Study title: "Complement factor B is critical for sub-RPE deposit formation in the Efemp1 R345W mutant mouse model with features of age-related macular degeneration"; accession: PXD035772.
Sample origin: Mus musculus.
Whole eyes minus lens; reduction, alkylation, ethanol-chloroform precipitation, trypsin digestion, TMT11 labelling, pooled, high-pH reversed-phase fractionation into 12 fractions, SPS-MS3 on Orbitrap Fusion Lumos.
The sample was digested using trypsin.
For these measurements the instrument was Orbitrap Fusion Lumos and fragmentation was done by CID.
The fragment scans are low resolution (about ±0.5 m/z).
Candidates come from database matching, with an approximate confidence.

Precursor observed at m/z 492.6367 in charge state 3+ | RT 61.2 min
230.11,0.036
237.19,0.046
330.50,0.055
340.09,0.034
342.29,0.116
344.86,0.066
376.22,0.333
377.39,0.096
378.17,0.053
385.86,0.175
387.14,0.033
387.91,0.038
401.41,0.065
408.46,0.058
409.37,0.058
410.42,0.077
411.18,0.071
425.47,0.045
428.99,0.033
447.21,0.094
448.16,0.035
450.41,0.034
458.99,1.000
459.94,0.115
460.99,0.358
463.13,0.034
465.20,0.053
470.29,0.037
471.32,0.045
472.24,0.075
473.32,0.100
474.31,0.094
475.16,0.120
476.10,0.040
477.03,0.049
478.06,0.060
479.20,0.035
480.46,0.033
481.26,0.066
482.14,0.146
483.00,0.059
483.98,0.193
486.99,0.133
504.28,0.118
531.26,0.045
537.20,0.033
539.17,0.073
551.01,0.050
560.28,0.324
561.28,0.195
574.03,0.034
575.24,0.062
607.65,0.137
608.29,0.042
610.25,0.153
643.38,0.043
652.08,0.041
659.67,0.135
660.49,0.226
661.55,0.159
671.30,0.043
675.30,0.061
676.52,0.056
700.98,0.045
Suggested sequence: (tmt)-RSSQLDALK(tmt)
Assignment confidence: likely
Peaks accounted for:
y1	376.22
y1 M+1	377.39
y6++ or b6++	458.99
b2	473.32
y3 or b3	560.28
y4	675.30